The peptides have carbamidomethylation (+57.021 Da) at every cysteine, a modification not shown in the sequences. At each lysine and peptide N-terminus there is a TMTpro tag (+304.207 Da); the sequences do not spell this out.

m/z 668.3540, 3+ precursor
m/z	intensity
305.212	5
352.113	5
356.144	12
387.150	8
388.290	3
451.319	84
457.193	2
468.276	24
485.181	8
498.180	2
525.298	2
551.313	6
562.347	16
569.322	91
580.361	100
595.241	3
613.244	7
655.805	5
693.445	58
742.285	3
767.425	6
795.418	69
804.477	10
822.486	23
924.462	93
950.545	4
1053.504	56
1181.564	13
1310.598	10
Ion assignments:
- cleaved tag, 305.212
- internal-PEE, 356.144
- internal-EEQ, 387.150
- y1, 451.319
- internal-TPEE, 457.193
- b1, 468.276
- b2-H2O, 551.313
- y2-H2O, 562.347
- b2, 569.322
- y2, 580.361
- internal-PEEEQ, 613.244
- y3, 693.445
- internal-PEEEQE, 742.285
- a4, 767.425
- b4, 795.418
- y4-H2O, 804.477
- y4, 822.486
- b5, 924.462
- y5, 950.545
- b6, 1053.504
- b7, 1181.564
- b8, 1310.598
Rank 1: YTPEEEQELEK
Probability correct: 99%
Modifications: only the fixed ones
Molecular formula: C76[13C]14H141N15[15N]4O31
Bonds covered: 9 of 10
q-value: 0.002
Measured neutral mass: 2002.040 Da
Order taken from the database: P3-E4

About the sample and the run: The analysed material came from Homo sapiens. Conditions of this sample: run type: fraction series; extract: whole proteome (no phospho-enrichment); tmt channels: vehicle (DMSO) or ALK inhibitor (AL1), monoculture or coculture with fibroblasts, 4 replicates each; fraction: 04. Digestion enzyme: trypsin. Spectrometer: Q Exactive.